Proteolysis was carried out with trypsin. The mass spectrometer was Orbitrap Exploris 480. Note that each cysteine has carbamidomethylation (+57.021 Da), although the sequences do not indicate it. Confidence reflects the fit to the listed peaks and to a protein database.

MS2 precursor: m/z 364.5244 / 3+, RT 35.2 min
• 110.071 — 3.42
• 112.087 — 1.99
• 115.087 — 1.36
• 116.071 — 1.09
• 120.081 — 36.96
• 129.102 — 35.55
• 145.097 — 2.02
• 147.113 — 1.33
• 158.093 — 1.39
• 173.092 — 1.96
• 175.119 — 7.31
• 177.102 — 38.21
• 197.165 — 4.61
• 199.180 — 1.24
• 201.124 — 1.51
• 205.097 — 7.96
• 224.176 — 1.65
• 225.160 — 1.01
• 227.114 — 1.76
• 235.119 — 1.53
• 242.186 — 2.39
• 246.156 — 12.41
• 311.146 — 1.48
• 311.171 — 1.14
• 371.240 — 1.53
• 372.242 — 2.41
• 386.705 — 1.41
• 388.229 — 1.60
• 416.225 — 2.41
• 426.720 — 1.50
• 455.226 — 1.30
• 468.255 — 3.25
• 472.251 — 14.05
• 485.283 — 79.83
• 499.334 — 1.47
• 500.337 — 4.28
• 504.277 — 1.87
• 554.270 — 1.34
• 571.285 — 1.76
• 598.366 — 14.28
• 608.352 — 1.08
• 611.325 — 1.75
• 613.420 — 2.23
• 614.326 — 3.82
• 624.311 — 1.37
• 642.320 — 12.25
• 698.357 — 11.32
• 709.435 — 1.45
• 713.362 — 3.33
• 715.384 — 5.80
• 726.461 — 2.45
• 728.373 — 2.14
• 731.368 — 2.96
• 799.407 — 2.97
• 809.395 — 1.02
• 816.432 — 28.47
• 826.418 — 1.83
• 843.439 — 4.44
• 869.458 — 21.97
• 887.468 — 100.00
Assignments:
ion	m/z
Imm-R-NH3	112.09
Imm-F	120.08
internal AT-CO	145.10
y1-NH3	158.09
internal AT	173.09
y1	175.12
a2	177.10
b2	205.10
y2	246.16
internal ATSR	416.23
y4-NH3	455.23
y4	472.25
y5-NH3	611.33
y6-NH3	698.36
y6	715.38
y7-NH3	799.41
y7	816.43
y8-H2O	869.46
y8	887.47
Top hit: GFATSRPEAR
Chance of being right: 99%
Modified residues: none
Chemical formula: C46H74N16O15
Theoretical neutral mass: 1090.5520 Da
Mass error: -0.5 ppm
Explained intensity: 58%
Neutral mass: 1090.551 Da
Order not fixed by the main ion series: G1-F2, S5-R6, P7-E8